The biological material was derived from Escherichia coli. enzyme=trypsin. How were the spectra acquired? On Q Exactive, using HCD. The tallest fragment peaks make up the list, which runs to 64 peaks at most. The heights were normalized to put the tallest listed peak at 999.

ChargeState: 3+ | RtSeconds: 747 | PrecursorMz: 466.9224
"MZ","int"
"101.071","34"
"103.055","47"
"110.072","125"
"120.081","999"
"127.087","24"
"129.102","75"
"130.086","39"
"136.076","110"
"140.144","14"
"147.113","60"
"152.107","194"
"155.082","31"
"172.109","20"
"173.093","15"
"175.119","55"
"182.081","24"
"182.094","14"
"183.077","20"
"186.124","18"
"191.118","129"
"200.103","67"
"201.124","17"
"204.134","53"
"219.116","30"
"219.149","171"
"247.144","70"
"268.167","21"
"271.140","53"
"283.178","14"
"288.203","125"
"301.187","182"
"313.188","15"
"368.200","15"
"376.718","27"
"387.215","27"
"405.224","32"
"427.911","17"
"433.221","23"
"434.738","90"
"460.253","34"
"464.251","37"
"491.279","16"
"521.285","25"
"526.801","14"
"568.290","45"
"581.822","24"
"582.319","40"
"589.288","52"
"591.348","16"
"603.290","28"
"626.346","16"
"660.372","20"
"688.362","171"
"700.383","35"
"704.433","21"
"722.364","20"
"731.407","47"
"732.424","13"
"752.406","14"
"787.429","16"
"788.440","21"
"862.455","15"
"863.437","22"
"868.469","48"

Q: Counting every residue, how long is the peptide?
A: Residue count: 12.

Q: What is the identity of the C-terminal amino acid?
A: Lysine (K).

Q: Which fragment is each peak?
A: 147.113 [y1]; 204.134 [y2]; 301.187 [y3]; 464.251 [y4]; 660.372 [y5]; 731.407 [y6]; 868.469 [y7]; 434.738 [y7++]; 491.279 [y8++]; 526.801 [y9++]; 626.346 [y11++]; 219.116 [b2]; 129.102 [y1-H2O]; 130.086 [y1-NH3]; 186.124 [y2-H2O]; 283.178 [y3-H2O]; 582.319 [y10-NH3++]; 722.364 [b7-NH3]; 191.118 [a2]; 127.087 [int(PG-CO)]; 155.082 [int(PG)]; 172.109 [int(AQ-CO)]; 200.103 [int(AQ)]; 268.167 [int(AK(+68.03))]; 271.140 [int(AQA)]; 313.188 [int(QAI)]; 405.224 [int(HAK(+68.03))]; 568.290 [int(HAK(+68.03)Y)]; 101.071 [Imm-Q]; 110.072 [Imm-H]; 120.081 [Imm-F]; 136.076 [Imm-Y]

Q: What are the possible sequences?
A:
* FAQAIHAK(+68.03)YPGK 99%

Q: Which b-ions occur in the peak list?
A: b2.

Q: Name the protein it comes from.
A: Isocitrate lyase (aceA, P0A9G6), residues 301 to 312.